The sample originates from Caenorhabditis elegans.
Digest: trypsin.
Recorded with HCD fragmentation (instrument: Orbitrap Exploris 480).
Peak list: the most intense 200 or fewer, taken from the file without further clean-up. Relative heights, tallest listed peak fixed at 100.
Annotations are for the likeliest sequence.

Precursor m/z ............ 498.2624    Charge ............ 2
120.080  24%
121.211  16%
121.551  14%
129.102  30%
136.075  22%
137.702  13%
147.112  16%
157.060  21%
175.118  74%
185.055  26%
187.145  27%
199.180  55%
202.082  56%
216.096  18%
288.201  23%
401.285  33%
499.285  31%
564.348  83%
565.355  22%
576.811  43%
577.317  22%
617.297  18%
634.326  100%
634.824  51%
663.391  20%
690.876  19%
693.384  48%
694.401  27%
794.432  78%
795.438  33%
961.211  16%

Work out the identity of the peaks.
136.075 imm(Y), 175.118 y1, 185.055 b2-NH3, 202.082 b2, 216.096 internal NT, 288.201 y2, 401.285 y3, 564.348 y4, 565.355 y4 iso1, 693.384 y5, 794.432 y6, 795.438 y6 iso1

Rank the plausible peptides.
SNTEYLLR - almost certain, 99%

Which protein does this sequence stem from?
Fibronectin type-III domain-containing protein (CELE_ZC374.2, Q23266), residues 359 to 366.

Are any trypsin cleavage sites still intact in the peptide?
There are none.

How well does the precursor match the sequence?
Using the theoretical m/z of 498.2615, one obtains an error of +1.9 ppm.

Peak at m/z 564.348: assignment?
The peak at m/z 564.348 is the ion y4, which here means the last 4 residues (YLLR), charge 1+.